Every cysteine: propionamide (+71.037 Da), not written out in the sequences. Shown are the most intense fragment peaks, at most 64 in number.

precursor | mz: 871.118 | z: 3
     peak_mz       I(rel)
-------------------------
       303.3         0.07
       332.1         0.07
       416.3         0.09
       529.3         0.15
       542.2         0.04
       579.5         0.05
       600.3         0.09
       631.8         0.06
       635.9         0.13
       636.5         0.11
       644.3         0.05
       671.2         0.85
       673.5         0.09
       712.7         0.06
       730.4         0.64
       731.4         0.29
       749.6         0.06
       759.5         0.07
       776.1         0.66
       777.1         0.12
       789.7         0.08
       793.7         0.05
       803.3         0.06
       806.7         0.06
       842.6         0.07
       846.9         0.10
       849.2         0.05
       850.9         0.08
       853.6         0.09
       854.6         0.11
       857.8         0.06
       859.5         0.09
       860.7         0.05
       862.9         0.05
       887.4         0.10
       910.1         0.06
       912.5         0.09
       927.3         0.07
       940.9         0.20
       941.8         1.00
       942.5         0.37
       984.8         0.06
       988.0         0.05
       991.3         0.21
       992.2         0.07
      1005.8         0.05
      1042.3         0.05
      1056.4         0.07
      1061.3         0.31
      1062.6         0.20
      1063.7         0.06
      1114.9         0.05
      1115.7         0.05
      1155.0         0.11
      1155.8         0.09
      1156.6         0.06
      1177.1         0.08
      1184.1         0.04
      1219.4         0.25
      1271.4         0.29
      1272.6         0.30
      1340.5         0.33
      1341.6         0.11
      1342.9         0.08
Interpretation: MKGWQVPAYPLPENLQDDIIQR (confidence 0.99)
Mods: none
Chemical formula: C118H183N31O34S
From protein: Glutamate decarboxylase (CPZ25_017700, A0A4P9CDW7)
Location: 402-423
Organism: Eubacterium maltosivorans
Observed mass: 2610.332 Da
What each peak is: 416.3 [y3], 529.3 [y4], 636.5 [b11^2+], 644.3 [y5], 671.2 [y11^2+], 730.4 [b6], 731.4 [b6 iso1], 749.6 [b13^2+], 759.5 [y6], 776.1 [y13^2+], 862.9 [b15^2+], 887.4 [y7], 941.8 [y16^2+], 991.3 [y17^2+], 1061.3 [b9], 1155.0 [b20^2+], 1177.1 [y20^2+], 1219.4 [b21^2+], 1271.4 [b11], 1340.5 [y11], 1341.6 [y11 iso1]

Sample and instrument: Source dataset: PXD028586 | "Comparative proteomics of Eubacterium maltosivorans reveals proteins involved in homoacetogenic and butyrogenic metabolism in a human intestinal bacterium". This sample is of Eubacterium maltosivorans origin. Eubacterium maltosivorans, a human intestinal acetogen, was grown on lactate plus acetate, on H2/CO2, or on glucose to find proteins involved in lactate use and in the Wood-Ljungdahl pathway. Cell proteomes from each growth condition (three biological replicates each) were compared. Recorded for this sample: material: cells; time: late exponential phase. Peptides were generated by digestion with trypsin. Tandem mass spectra were obtained on LTQ Orbitrap by means of CID fragmentation. Fragment m/z values are accurate only to about 0.5.